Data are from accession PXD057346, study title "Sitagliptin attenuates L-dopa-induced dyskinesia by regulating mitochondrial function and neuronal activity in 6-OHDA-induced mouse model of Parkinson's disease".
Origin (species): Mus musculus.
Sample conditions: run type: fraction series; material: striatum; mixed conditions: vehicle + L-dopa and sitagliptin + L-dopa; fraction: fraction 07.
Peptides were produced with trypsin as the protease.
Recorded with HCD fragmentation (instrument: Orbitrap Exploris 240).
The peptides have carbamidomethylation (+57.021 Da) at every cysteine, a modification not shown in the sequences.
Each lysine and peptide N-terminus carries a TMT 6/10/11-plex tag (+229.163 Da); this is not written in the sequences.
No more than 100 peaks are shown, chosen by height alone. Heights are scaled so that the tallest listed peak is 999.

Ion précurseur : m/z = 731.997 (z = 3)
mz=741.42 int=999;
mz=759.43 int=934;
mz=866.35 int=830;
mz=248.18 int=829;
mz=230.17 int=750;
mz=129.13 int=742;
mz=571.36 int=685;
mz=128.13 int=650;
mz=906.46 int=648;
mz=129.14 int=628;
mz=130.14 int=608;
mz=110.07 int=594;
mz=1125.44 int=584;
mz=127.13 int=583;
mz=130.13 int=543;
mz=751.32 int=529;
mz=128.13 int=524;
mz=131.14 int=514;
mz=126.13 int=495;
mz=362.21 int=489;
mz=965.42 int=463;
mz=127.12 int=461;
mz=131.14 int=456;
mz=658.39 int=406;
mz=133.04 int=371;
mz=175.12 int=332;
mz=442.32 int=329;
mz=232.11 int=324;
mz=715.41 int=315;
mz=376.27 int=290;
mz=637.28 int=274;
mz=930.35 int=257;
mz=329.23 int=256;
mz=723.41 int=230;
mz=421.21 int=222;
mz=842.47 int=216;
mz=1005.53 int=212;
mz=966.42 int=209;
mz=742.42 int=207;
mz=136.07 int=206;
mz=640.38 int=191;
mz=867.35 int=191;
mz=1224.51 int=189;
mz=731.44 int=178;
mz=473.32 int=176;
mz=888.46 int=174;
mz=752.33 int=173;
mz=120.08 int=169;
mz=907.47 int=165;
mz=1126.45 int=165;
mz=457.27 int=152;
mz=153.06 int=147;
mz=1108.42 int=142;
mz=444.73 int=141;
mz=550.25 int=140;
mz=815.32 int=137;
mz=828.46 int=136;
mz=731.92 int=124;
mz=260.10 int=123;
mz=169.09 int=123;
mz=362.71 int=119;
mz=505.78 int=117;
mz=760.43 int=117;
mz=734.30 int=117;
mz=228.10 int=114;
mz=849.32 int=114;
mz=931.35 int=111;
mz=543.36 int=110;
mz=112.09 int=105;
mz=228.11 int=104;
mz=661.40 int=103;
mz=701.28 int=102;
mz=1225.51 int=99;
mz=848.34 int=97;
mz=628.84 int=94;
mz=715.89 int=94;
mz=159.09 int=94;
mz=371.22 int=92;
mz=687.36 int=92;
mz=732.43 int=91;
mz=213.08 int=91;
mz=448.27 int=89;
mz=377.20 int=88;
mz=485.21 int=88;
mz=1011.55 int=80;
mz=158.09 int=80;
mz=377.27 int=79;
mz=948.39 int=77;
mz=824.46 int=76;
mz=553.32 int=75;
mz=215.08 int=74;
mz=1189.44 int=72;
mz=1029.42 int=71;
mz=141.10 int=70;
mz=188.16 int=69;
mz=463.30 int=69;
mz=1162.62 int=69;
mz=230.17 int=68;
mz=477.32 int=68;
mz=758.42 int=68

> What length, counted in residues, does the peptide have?
Number of residues: 16.

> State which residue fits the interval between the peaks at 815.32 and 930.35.
Gap 115.03: aspartate (D), residue mass 115.03.

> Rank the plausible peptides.
VLESTM[Oxidation]VCVDNSEYM[Oxidation]R
Certainty: very high, 99%
Close rivals: none found

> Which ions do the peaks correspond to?
imm. R-NH3 at 112.09, reporter at 126.13, reporter at 127.12, reporter at 127.13, reporter at 128.13, reporter at 128.13, reporter at 129.13, reporter at 129.14, reporter at 130.13, reporter at 130.14, reporter at 131.14, reporter at 131.14, imm. C(cam) at 133.04, imm. Y at 136.07, y2-NH3++ at 153.06, y1-NH3 at 158.09, y1 at 175.12, cleaved tag at 230.17, b1 at 329.23, y3-CH4SO at 421.21, b2 at 442.32, y3 at 485.21, a3 at 543.36, y4-CH4SO at 550.25, b3 at 571.36, y5-CH4SO at 637.28, b4-H2O at 640.38, b4 at 658.39, y5 at 701.28, a5 at 731.44, b5-H2O at 741.42, b5-H2O iso1 at 742.42, y6-CH4SO at 751.32, y6-CH4SO iso1 at 752.33, b5 at 759.43, b5 iso1 at 760.43, y6 at 815.32, b6-CH4SO at 842.47, y7-CH4SO at 866.35, y7-CH4SO iso1 at 867.35, b6-H2O at 888.46, b6 at 906.46, b6 iso1 at 907.47, y7 at 930.35, y7 iso1 at 931.35, y8-CH4SO at 965.42, y8-CH4SO iso1 at 966.42, b7 at 1005.53, y8 at 1029.42, y9-CH4SO at 1125.44, y9-CH4SO iso1 at 1126.45, y9 at 1189.44, y10-CH4SO at 1224.51, y10-CH4SO iso1 at 1225.51

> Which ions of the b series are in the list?
b1, b2, b3, b4, b5, b6 and b7.